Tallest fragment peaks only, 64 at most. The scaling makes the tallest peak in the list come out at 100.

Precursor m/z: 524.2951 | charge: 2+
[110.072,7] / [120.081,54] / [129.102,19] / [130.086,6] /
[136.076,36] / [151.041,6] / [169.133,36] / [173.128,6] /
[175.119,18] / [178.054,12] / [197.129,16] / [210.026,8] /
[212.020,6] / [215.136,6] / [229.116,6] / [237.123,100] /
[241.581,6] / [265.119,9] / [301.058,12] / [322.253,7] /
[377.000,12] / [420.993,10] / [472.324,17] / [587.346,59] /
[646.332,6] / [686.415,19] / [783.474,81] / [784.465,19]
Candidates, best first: {"TYPVDIAIR": "99%"}
Elemental formula: C48H78N12O14
Calculated monoisotopic mass: 1046.5760 Da
Matched intensity: 65%
Order not fixed by the main ion series: T1-Y2, I6-I8
Fragment annotation:
ion	m/z
y1	175.119
y4	472.324
y5	587.346
y6	686.415
y7	783.474
b2	265.119
a2	237.123
int(PV-CO)	169.133
int(PV)	197.129
imm(Y)	136.076

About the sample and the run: For digestion, trypsin was used. Data were collected on Orbitrap Fusion. These are deconvoluted peaks, so an ion of higher charge, the precursor included, can appear at its 1+ m/z.